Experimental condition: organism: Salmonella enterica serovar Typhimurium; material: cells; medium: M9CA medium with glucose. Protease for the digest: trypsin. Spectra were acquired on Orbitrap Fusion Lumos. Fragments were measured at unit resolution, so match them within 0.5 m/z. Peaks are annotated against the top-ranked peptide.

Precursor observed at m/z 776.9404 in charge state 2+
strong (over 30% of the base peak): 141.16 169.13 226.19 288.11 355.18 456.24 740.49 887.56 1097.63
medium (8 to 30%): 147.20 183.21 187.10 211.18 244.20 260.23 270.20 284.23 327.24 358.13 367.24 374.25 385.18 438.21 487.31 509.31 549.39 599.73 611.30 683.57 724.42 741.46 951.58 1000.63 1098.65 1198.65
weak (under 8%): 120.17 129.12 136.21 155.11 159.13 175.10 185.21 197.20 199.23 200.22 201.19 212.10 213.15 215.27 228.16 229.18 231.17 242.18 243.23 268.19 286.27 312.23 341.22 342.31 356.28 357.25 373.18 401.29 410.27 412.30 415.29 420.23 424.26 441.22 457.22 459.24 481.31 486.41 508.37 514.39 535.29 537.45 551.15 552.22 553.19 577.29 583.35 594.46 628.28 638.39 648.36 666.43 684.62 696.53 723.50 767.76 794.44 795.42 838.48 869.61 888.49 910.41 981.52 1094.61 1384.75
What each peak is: 147.20 = y1; 260.23 = y2; 374.25 = y3; 487.31 = y4; 683.57 = y6; 740.49 = y7; 887.56 = y8; 1000.63 = y9; 1097.63 = y10; 549.39 = y10++; 1198.65 = y11; 1384.75 = y13; 169.13 = b2; 226.19 = b3; 355.18 = b4; 456.24 = b5; 553.19 = b6; 129.12 = y1-H2O; 242.18 = y2-H2O; 357.25 = y3-NH3; 723.50 = y7-NH3; 438.21 = b5-H2O; 535.29 = b6-H2O; 648.36 = b7-H2O; 795.42 = b8-H2O; 141.16 = a2; 327.24 = a4; 638.39 = a7; 120.17 = immonium F; 457.22 = b5 isotope; 684.62 = y6 isotope; 741.46 = y7 isotope; 888.49 = y8 isotope; 1098.65 = y10 isotope
Top hit: (+26.02)-AAGETPLFGPVLNIK
How sure: 0.85
Alternative assignments: none found
Mods: an acetaldehyde adduct on the N-terminus | Monoisotopic mass: 1551.8661 Da | Precursor error: +0.1 ppm | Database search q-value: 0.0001 | Residues whose order the peaks leave open: A1-A2, P10-V11